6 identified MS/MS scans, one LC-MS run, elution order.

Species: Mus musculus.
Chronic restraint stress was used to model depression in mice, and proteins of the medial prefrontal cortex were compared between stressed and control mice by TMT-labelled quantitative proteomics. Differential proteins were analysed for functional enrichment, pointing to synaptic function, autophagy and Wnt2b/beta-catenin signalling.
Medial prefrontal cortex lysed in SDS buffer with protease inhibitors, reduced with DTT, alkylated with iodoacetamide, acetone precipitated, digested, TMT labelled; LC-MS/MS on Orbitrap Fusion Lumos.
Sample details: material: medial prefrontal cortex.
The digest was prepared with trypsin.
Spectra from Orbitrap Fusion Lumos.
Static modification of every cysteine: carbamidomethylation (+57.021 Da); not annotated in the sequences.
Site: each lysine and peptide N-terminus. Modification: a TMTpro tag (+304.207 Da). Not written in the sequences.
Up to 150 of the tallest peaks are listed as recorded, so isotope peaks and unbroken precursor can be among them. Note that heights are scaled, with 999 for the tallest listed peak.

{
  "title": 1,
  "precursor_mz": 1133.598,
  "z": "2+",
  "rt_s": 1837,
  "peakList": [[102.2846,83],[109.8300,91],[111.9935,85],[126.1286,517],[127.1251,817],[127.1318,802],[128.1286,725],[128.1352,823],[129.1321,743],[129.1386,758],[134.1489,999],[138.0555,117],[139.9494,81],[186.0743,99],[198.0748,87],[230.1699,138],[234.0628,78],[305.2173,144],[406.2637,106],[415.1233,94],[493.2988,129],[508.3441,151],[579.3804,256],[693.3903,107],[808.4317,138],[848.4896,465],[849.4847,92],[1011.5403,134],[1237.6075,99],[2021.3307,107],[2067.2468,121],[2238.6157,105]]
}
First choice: TSLSDSTTSAYPGDAGK, probability 0.90
PTMs: only the fixed ones; Bond coverage: 7 of 16; Order taken from the database: L3-D5, S6-A10, P12-D14, G16-K17
Peaks accounted for: 508.3441 (y2), 579.3804 (y3), 848.4896 (y6), 1011.5403 (y7), 406.2637 (b1), 493.2988 (b2), 808.4317 (b5), 1237.6075 (b10-H2O), 305.2173 (cleaved tag), 126.1286 (reporter), 127.1251 (reporter), 127.1318 (reporter), 128.1286 (reporter), 128.1352 (reporter), 129.1321 (reporter), 129.1386 (reporter), 134.1489 (reporter)

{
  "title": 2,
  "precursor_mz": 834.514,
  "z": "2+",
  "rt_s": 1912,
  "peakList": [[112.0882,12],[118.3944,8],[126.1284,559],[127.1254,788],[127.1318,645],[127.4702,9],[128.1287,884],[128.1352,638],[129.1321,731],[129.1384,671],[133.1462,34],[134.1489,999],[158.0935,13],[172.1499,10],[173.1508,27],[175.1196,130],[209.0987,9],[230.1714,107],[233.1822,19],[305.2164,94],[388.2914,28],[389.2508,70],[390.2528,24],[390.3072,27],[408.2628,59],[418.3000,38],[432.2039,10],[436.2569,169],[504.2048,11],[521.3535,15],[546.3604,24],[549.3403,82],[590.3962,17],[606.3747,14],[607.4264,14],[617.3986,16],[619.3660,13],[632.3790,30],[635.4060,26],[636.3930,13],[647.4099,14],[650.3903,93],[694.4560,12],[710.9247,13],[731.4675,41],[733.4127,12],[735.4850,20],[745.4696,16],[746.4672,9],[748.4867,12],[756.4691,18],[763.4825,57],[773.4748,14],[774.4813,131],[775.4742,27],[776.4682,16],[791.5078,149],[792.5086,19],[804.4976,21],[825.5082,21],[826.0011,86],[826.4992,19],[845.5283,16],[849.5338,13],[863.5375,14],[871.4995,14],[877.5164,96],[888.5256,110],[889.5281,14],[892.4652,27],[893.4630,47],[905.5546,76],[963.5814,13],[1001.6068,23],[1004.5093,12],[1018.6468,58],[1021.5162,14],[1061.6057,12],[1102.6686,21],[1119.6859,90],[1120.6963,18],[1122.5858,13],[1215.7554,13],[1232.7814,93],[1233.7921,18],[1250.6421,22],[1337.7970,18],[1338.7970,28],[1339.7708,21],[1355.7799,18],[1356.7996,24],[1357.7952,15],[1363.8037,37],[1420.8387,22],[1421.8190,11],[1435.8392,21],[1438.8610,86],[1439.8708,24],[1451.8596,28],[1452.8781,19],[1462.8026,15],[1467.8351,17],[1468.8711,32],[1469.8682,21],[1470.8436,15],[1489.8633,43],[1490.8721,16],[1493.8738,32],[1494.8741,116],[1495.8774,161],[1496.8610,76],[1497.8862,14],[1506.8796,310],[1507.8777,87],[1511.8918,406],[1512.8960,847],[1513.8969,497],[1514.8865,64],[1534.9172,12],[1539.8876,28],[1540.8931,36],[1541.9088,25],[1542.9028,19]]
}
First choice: MLTINPSKR, probability 0.99
PTMs: only the fixed ones; Bond coverage: 8 of 8; Order taken from the database: none
Peaks accounted for: 175.1196 (y1), 607.4264 (y2), 694.4560 (y3), 791.5078 (y4), 905.5546 (y5), 1018.6468 (y6), 1119.6859 (y7), 1232.7814 (y8), 436.2569 (b1), 549.3403 (b2), 650.3903 (b3), 763.4825 (b4), 877.5164 (b5), 1061.6057 (b7), 158.0935 (y1-NH3), 590.3962 (y2-NH3), 774.4813 (y4-NH3), 888.5256 (y5-NH3), 1001.6068 (y6-NH3), 1102.6686 (y7-NH3), 1215.7554 (y8-NH3), 632.3790 (b3-H2O), 745.4696 (b4-H2O), 408.2628 (a1), 521.3535 (a2), 825.5082 (prec-H2O++), 826.0011 (prec-NH3++), 617.3986 (internal-PSK), 112.0882 (immonium R-NH3), 305.2164 (cleaved tag), 126.1284 (reporter), 127.1254 (reporter), 127.1318 (reporter), 128.1287 (reporter), 128.1352 (reporter), 129.1321 (reporter), 129.1384 (reporter), 133.1462 (reporter), 134.1489 (reporter), 746.4672 (b4-H2O M+1), 792.5086 (y4 M+1), 826.4992 (prec-NH3++ M+1), 889.5281 (y5-NH3 M+1), 1120.6963 (y7 M+1), 1233.7921 (y8 M+1)

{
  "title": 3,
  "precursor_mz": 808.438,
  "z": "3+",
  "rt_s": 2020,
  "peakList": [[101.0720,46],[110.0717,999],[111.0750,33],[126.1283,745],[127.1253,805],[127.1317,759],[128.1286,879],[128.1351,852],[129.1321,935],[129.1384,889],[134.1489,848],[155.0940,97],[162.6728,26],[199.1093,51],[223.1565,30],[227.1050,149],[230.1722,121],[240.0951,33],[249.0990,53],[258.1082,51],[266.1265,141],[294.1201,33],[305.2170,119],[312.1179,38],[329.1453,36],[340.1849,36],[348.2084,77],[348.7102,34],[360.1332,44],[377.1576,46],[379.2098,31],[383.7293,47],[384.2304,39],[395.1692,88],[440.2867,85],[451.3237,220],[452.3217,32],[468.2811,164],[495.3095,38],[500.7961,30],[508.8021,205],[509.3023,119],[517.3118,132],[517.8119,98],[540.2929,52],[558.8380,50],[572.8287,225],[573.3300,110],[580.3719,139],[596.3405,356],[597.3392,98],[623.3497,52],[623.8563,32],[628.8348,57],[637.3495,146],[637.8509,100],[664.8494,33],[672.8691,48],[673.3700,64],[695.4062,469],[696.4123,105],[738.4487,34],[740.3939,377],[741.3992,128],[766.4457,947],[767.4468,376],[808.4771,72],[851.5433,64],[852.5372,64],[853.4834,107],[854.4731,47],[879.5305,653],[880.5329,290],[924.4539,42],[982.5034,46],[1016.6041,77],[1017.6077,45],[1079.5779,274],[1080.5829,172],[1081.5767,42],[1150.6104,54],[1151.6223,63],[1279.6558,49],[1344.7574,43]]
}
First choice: YQVAIHQEAPEICEK, probability 0.99
PTMs: only the fixed ones; Bond coverage: 13 of 14; Order taken from the database: P10-E11
Peaks accounted for: 451.3237 (y1), 580.3719 (y2), 740.3939 (y3), 853.4834 (y4), 1079.5779 (y6), 540.2929 (y6++), 1150.6104 (y7), 1279.6558 (y8), 468.2811 (b1), 596.3405 (b2), 695.4062 (b3), 766.4457 (b4), 879.5305 (b5), 508.8021 (b6++), 572.8287 (b7++), 637.3495 (b8++), 672.8691 (b9++), 628.8348 (b8-NH3++), 440.2867 (a1), 738.4487 (a4), 199.1093 (internal-PE-CO), 227.1050 (internal-PE), 258.1082 (internal-QE), 266.1265 (internal-HQ), 329.1453 (internal-QEA), 377.1576 (internal-HQE-H2O), 379.2098 (internal-IHQ), 395.1692 (internal-HQE), 101.0720 (immonium Q), 110.0717 (immonium H), 305.2170 (cleaved tag), 126.1283 (reporter), 127.1253 (reporter), 127.1317 (reporter), 128.1286 (reporter), 128.1351 (reporter), 129.1321 (reporter), 129.1384 (reporter), 134.1489 (reporter), 111.0750 (immonium H M+1), 509.3023 (b6++ M+1), 573.3300 (b7++ M+1), 597.3392 (b2 M+1), 637.8509 (b8++ M+1), 673.3700 (b9++ M+1), 696.4123 (b3 M+1), 741.3992 (y3 M+1), 767.4468 (b4 M+1), 880.5329 (b5 M+1), 1080.5829 (y6 M+1), 1081.5767 (y6 M+2), 1151.6223 (y7 M+1)

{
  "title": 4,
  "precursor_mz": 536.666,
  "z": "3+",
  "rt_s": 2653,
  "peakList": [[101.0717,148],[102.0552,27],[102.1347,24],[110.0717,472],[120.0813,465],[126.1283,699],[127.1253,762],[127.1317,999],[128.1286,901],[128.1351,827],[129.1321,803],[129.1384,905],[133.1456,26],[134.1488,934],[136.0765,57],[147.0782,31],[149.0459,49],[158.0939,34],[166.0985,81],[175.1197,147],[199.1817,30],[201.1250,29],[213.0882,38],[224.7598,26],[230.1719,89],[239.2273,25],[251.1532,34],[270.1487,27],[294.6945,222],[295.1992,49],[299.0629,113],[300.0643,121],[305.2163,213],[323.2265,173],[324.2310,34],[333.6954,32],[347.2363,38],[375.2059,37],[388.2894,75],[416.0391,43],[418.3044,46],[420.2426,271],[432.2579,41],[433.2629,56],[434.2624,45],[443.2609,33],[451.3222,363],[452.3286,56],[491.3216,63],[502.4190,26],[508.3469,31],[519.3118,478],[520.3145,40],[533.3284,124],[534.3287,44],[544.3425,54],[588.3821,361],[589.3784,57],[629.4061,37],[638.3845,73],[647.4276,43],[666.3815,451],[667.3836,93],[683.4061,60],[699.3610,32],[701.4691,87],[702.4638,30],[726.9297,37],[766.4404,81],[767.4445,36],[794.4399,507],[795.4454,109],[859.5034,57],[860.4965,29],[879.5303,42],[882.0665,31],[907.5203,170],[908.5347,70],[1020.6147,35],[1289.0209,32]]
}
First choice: DVFQLIHK, probability 0.99
PTMs: only the fixed ones; Bond coverage: 7 of 7; Order taken from the database: none
Peaks accounted for: 451.3222 (y1), 588.3821 (y2), 294.6945 (y2++), 701.4691 (y3), 420.2426 (b1), 519.3118 (b2), 666.3815 (b3), 794.4399 (b4), 907.5203 (b5), 1020.6147 (b6), 491.3216 (a2), 638.3845 (a3), 766.4404 (a4), 879.5303 (a5), 251.1532 (internal-IH), 375.2059 (internal-VFQ), 101.0717 (immonium Q), 110.0717 (immonium H), 120.0813 (immonium F), 305.2163 (cleaved tag), 126.1283 (reporter), 127.1253 (reporter), 127.1317 (reporter), 128.1286 (reporter), 128.1351 (reporter), 129.1321 (reporter), 129.1384 (reporter), 133.1456 (reporter), 134.1488 (reporter), 295.1992 (y2++ M+1), 452.3286 (y1 M+1), 520.3145 (b2 M+1), 667.3836 (b3 M+1), 767.4445 (a4 M+1), 795.4454 (b4 M+1)

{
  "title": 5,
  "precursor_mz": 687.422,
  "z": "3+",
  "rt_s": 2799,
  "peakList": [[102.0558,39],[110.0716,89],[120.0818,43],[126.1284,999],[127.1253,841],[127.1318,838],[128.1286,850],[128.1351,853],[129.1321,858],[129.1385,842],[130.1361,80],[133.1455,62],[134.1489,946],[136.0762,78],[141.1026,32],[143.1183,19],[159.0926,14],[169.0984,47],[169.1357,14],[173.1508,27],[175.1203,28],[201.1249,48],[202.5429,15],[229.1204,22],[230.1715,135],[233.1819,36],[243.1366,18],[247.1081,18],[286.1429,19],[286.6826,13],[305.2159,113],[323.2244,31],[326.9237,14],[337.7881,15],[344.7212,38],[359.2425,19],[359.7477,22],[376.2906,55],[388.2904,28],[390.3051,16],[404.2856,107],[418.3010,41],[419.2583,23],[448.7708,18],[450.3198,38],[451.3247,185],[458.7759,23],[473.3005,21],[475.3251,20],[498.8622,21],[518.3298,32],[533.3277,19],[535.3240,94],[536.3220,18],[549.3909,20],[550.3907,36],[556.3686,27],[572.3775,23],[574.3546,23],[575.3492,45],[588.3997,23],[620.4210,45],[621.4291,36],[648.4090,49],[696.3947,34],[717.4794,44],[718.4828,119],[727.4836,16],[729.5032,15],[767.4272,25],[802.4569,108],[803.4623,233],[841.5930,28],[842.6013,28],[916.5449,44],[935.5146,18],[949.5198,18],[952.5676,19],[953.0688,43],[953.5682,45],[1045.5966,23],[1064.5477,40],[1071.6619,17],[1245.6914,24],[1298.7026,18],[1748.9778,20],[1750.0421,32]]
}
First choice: VMIWDDLKK, probability 0.99
PTMs: only the fixed ones; Bond coverage: 6 of 8; Order taken from the database: W4-D5, L7-K8
Peaks accounted for: 451.3247 (y1), 498.8622 (y3++), 556.3686 (y4++), 404.2856 (b1), 535.3240 (b2), 648.4090 (b3), 949.5198 (b5), 1064.5477 (b6), 376.2906 (a1), 620.4210 (a3), 159.0926 (immonium W), 305.2159 (cleaved tag), 126.1284 (reporter), 127.1253 (reporter), 127.1318 (reporter), 128.1286 (reporter), 128.1351 (reporter), 129.1321 (reporter), 129.1385 (reporter), 130.1361 (reporter), 133.1455 (reporter), 134.1489 (reporter)
Further peaks fit a co-eluting peptide: NVGLDIEAEVPAVK, charge 3, m/z 688.08; its peaks: 518.3298 (b2), 550.3907 (y2), 575.3492 (b3), 621.4291 (y3), 718.4828 (y4), 803.4623 (b5), 916.5449 (b6), 1045.5966 (b7)

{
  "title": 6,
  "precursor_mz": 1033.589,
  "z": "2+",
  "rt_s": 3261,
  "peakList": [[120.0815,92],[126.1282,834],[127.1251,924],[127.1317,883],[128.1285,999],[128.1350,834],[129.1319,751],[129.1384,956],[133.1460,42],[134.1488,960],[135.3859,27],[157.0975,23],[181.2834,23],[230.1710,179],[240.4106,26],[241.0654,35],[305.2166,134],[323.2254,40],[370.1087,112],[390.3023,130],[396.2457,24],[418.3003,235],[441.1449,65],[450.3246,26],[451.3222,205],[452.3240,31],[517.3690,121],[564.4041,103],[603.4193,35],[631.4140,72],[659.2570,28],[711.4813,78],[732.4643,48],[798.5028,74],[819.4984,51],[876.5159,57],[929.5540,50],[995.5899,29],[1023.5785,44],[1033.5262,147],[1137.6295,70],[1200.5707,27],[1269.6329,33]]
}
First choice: LVNTSGFNMSFLK, probability 0.99
PTMs: only the fixed ones; Bond coverage: 12 of 12; Order taken from the database: none
Peaks accounted for: 451.3222 (y1), 564.4041 (y2), 711.4813 (y3), 798.5028 (y4), 929.5540 (y5), 418.3003 (b1), 517.3690 (b2), 631.4140 (b3), 732.4643 (b4), 819.4984 (b5), 876.5159 (b6), 1023.5785 (b7), 1137.6295 (b8), 390.3023 (a1), 603.4193 (a3), 995.5899 (a7), 120.0815 (immonium F), 305.2166 (cleaved tag), 126.1282 (reporter), 127.1251 (reporter), 127.1317 (reporter), 128.1285 (reporter), 128.1350 (reporter), 129.1319 (reporter), 129.1384 (reporter), 133.1460 (reporter), 134.1488 (reporter), 452.3240 (y1 M+1)